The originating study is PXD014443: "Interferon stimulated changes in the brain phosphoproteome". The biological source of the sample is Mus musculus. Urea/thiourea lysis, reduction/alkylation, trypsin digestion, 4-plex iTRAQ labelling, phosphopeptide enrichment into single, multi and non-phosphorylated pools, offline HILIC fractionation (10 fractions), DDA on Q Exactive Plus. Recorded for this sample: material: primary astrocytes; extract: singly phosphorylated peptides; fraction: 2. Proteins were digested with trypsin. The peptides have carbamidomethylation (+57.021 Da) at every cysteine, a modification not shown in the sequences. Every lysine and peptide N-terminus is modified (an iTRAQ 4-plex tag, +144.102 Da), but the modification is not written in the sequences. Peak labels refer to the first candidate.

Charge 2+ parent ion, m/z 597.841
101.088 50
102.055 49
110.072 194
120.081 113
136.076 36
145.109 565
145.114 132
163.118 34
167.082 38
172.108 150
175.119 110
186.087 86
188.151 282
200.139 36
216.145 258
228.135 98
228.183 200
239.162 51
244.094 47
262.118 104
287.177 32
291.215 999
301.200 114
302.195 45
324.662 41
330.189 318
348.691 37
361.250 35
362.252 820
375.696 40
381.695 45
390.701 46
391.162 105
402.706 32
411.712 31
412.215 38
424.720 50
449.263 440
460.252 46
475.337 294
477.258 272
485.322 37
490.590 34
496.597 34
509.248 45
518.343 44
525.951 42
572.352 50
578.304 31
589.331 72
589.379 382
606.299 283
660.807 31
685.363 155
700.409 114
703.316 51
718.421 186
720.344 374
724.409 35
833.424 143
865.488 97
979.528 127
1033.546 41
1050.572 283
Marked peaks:
y1: 291.22
y2: 362.25
y3: 475.34
y4: 589.38
y5: 718.42
y6: 865.49
y7: 979.53
b1: 216.15
b2: 330.19
b3: 477.26
b4: 606.30
b5: 720.34
b6: 833.42
y4-NH3: 572.35
y5-H2O: 700.41
b5-NH3: 703.32
a1: 188.15
a2: 302.20
a3: 449.26
a4: 578.30
parent-NH3++: 589.33
int. NL-CO: 200.14
int. NL: 228.14
int. EN: 244.09
int. NF: 262.12
int. NFE: 391.16
immonium E: 102.06
immonium F: 120.08
intact tag: 145.11
Top candidate: ANFENLAK (99%)
Elemental formula: C48[13C]6H87N13[15N]2O15; Calculated monoisotopic mass: 1193.6648 Da; Intensity explained: 73%; Bonds covered: 7 of 7; Protein match: Src substrate cortactin (Cttn, Q60598); Position in protein: 352-359; Species: Mus musculus; Precursor neutral mass: 1193.667 Da